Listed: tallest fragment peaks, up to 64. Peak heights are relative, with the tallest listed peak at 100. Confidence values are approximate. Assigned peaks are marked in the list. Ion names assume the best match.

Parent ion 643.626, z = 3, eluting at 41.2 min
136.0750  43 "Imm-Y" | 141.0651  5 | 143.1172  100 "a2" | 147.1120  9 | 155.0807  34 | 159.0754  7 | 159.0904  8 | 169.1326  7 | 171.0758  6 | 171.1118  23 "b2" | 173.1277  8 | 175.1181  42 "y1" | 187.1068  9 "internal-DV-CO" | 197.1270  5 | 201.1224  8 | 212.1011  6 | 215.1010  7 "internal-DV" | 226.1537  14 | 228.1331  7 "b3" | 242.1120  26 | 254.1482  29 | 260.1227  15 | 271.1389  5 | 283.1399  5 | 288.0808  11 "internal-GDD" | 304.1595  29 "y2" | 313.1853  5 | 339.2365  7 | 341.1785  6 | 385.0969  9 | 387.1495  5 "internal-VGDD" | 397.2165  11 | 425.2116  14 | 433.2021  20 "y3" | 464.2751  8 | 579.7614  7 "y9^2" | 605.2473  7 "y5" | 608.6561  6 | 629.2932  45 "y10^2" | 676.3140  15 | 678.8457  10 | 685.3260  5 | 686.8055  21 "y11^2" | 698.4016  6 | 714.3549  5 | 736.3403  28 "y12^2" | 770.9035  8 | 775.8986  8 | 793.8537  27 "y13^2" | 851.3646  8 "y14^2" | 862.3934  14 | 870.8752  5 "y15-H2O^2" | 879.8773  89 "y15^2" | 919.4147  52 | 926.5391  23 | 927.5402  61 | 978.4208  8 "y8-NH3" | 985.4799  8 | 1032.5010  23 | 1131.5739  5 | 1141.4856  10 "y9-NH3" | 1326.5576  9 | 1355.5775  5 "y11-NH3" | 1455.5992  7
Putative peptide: AVGDDVDVYSFRGDEER, very high
PTMs: none; Chemical formula: C81H121N23O32; Matched intensity: 52%; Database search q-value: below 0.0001; Species: Phaeodactylum tricornutum; Measured neutral mass: 1927.856 Da

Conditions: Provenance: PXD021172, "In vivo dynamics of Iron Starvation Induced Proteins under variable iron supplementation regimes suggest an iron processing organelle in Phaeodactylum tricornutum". Organism(s): Phaeodactylum tricornutum. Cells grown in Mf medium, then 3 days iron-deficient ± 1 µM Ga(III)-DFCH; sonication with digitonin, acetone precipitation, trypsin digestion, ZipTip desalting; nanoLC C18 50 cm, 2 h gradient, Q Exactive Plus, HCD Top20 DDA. Recorded for this sample: material: cells. Protease used: trypsin. Acquired on Q Exactive Plus.